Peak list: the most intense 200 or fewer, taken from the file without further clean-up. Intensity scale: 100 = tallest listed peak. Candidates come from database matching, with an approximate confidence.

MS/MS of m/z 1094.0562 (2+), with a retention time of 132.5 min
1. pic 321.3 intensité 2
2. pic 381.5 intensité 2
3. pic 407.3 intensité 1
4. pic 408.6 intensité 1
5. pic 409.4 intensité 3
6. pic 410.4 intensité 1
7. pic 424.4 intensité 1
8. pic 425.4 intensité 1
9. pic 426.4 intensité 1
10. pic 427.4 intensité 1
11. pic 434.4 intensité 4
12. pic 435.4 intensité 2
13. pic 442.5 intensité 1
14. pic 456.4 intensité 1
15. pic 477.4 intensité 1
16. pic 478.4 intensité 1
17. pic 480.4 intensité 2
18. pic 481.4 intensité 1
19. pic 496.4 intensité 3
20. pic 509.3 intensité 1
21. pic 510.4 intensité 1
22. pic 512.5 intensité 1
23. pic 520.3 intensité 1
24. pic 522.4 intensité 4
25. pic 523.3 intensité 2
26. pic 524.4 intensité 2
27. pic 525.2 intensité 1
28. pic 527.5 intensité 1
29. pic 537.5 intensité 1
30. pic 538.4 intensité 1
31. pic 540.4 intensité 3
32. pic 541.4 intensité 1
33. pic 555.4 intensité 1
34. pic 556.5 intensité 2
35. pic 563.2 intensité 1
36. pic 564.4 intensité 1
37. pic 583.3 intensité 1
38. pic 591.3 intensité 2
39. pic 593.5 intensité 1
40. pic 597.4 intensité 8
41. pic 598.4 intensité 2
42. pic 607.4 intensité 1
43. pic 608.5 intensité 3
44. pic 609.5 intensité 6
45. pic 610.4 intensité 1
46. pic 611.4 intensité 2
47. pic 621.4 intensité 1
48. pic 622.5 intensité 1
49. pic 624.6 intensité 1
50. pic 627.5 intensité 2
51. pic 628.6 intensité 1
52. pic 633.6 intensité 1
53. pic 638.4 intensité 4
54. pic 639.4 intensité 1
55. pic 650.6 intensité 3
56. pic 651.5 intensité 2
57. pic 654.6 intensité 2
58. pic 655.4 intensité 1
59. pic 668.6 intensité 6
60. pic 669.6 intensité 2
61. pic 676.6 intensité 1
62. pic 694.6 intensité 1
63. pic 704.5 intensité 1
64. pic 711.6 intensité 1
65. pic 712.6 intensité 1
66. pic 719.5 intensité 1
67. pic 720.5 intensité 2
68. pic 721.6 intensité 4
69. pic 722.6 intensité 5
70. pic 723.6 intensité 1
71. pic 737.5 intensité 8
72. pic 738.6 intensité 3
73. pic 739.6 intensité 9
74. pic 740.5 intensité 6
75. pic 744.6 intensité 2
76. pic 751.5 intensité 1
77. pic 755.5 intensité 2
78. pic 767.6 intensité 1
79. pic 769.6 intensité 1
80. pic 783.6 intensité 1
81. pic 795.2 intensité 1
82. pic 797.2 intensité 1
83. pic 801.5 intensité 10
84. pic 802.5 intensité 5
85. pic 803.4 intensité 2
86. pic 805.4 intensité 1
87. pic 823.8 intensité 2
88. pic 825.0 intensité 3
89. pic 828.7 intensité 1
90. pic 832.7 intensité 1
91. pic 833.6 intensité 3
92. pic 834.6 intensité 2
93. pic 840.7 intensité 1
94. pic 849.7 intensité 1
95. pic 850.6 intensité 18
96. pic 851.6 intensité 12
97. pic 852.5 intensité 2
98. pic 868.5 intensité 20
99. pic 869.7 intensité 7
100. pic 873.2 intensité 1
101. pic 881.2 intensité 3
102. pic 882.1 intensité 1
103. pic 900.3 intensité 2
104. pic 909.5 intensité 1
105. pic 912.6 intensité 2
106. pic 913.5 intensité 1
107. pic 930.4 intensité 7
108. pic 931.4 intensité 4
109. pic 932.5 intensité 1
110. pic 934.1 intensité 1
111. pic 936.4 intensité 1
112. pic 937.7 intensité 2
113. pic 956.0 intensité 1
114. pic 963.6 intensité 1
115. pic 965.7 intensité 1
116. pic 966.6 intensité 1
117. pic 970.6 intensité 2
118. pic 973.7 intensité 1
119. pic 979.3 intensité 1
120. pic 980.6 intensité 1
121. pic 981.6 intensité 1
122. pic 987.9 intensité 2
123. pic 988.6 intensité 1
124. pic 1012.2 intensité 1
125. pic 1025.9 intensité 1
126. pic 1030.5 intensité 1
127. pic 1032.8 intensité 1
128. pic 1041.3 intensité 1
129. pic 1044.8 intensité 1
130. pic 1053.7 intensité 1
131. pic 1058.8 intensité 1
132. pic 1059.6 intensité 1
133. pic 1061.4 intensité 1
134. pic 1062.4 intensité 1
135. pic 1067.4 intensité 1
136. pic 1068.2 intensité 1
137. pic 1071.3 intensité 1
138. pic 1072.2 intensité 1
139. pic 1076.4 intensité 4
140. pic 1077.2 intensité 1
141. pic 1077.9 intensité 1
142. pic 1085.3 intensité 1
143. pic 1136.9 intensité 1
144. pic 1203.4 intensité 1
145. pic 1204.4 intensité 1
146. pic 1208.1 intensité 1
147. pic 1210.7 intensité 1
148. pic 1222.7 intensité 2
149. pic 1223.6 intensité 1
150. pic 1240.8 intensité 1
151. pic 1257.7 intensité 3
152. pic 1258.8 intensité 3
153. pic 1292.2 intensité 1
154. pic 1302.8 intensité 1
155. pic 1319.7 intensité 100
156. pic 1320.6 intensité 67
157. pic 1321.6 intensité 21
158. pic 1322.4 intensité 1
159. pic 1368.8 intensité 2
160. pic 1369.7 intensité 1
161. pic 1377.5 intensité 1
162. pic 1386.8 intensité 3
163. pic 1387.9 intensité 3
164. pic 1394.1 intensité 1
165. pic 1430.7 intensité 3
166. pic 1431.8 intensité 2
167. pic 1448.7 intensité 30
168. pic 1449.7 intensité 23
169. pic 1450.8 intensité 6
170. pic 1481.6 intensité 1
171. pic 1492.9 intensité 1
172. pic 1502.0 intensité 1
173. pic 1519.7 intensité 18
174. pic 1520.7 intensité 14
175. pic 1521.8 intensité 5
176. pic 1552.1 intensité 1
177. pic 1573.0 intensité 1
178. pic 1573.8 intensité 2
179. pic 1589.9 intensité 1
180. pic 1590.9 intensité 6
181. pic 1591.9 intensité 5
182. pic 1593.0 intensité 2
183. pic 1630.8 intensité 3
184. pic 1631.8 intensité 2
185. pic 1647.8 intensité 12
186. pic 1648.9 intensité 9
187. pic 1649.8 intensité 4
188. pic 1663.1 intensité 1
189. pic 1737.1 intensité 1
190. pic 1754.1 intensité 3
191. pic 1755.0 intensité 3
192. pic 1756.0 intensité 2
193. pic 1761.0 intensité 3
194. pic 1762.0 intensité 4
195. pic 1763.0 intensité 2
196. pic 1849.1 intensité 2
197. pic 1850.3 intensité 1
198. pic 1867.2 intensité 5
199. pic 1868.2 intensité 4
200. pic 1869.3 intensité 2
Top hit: VLTILQAEPEYEGFYIC(+71.04)K
Confidence in the match: 0.75
Assigned peaks: 1319.7 [y10], 1320.6 [y10 iso1], 1448.7 [y11], 1449.7 [y11 iso1], 868.5 [b8], 1519.7 [y12], 850.6 [b8-H2O], 1520.7 [y12 iso1], 1647.8 [y13], 801.5 [y6], 1648.9 [y13 iso1], 739.6 [b7], 597.4 [y4], 930.4 [y7], 869.7 [b8 iso1], 1590.9 [b14], 668.6 [b6], 802.5 [y6 iso1], 1591.9 [b14 iso1], 722.6 [b7-NH3], 434.4 [y3], 721.6 [b7-H2O], 522.4 [b5-H2O], 931.4 [y7 iso1], 1257.7 [b11], 650.6 [b6-H2O], 540.4 [b5], 1630.8 [y13-NH3], 409.4 [b4-H2O], 1386.8 [b12], 1430.7 [y11-H2O], 1761.0 [y14], 1258.8 [b11 iso1], 669.6 [b6 iso1], 1368.8 [b12-H2O], 1849.1 [b16-H2O], 598.4 [y4 iso1], 321.3 [y2], 1573.8 [b14-NH3], 1631.8 [y13-NH3 iso1], 523.3 [b5-H2O iso1], 435.4 [y3 iso1], 1431.8 [y11-H2O iso1], 723.6 [b7-NH3 iso1], 1850.3 [b16-H2O iso1], 1369.7 [b12-H2O iso1], 541.4 [b5 iso1], 410.4 [b4-H2O iso1]

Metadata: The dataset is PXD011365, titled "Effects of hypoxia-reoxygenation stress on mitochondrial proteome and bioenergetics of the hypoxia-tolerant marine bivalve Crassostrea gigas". The origin of the sample is Magallana gigas. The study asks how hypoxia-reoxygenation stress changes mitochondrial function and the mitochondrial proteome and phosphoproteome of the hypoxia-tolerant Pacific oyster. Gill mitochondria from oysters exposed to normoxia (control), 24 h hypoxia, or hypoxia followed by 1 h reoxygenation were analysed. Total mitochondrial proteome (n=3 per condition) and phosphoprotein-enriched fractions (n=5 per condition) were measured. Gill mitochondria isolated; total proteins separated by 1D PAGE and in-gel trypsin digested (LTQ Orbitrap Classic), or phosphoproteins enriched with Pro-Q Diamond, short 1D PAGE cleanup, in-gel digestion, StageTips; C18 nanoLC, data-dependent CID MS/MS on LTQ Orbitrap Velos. Sample conditions: material: gill mitochondria; extract: phosphoprotein-enriched mitochondrial proteins. The digestion used trypsin. The data were collected using CID fragmentation. The fragment scans are low resolution (about ±0.5 m/z).